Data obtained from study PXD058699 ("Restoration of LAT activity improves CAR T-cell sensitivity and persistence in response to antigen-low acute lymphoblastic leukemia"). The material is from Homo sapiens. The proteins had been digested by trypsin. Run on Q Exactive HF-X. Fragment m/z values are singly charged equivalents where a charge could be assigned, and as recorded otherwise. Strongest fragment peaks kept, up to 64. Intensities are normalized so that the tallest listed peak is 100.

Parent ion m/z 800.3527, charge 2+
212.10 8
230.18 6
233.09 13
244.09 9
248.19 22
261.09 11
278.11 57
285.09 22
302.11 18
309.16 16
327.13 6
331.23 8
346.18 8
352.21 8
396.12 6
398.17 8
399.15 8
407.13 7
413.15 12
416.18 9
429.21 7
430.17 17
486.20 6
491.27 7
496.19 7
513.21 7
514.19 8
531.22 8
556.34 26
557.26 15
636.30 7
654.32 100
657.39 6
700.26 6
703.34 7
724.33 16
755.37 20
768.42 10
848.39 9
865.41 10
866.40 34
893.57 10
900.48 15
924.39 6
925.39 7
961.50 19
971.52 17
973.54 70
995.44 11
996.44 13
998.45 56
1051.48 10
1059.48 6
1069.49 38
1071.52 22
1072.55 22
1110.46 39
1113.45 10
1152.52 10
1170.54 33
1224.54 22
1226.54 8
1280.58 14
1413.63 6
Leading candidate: WDQTADQTPGAT(ph)PK(+4) [very high, 99%]
Modifications: phosphorylation on T12 and a SILAC label on K14
Molecular formula: C65H95[2H]4N18O27P
Precursor error: -0.5 ppm
Backbone bonds with an ion: 10 of 13
Source protein: Splicing factor 3B subunit 1 (SF3B1, O75533)
Position in protein: 200-213
Organism: Homo sapiens
Observed mass: 1598.691 Da
Order not shown by the fragments: D6-Q7, G10-A11, P13-K14
Peak assignments:
* 230.18 = y2-H2O
* 244.09 = int DQ
* 248.19 = y2
* 302.11 = b2
* 331.23 = y3-H3PO4
* 407.13 = int PGAT(ph)
* 413.15 = b3-NH3
* 416.18 = int DQTA
* 429.21 = y3
* 430.17 = b3
* 513.21 = b4-H2O
* 514.19 = b4-NH3
* 531.22 = b4
* 556.34 = y6-H3PO4
* 557.26 = y5
* 654.32 = y6
* 657.39 = y7-H3PO4
* 700.26 = b6-NH3
* 755.37 = y7
* 865.41 = y8-H2O
* 866.40 = y8-NH3
* 900.48 = y9-H3PO4
* 971.52 = y10-H3PO4
* 998.45 = y9
* 1051.48 = y10-H2O
* 1069.49 = y10
* 1152.52 = y11-H2O
* 1170.54 = y11
* 1280.58 = y12-H2O
* 1413.63 = y13